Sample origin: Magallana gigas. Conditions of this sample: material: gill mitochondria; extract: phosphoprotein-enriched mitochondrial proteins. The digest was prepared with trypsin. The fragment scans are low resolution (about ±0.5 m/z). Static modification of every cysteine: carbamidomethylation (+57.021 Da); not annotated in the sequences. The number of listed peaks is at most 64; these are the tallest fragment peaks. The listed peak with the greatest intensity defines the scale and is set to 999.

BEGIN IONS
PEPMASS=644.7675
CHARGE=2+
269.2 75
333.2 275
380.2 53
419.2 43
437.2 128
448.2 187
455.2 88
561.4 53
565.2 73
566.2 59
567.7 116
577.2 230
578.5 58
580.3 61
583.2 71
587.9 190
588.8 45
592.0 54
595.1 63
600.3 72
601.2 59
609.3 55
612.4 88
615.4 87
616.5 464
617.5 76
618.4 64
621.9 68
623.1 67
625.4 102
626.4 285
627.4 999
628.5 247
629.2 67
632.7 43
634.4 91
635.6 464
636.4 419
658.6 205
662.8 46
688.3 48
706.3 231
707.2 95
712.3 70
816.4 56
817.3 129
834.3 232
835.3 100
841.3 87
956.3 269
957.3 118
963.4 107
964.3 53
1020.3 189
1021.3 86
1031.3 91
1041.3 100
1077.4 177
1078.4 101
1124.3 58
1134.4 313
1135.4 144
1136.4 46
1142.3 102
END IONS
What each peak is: y(3) (333.2), y(4) (448.2), y(5) (577.2), y(6) (706.3), y(7) (834.3), y(8) (963.4), y(9) (1020.3), y(10) (1077.4), y(11) (1134.4), y(11)(2+) (567.7), y(12)(2+) (616.5), b(4) (269.2), b(6) (455.2), b(7) (583.2), b(8) (712.3), b(9) (841.3), b(10) (956.3), b(12) (1142.3), y(6)-18 (688.3), y(7)-18 (816.4), y(7)-17 (817.3), b(6)-18 (437.2), b(7)-18 (565.2), b(12)-18 (1124.3), parent-18(2+) (635.6), y(6) M+1 (707.2), y(7) M+1 (835.3), b(10) M+1 (957.3), y(8) M+1 (964.3), y(9) M+1 (1021.3), y(10) M+1 (1078.4), y(11) M+1 (1135.4)
Interpretation: GPGGGEQEEDGEK
Chance of being right: 0.99
Chemical formula: C50H77N15O25 | Backbone bonds with an ion: 11 of 12 | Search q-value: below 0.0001 | Neutral mass: 1287.520 Da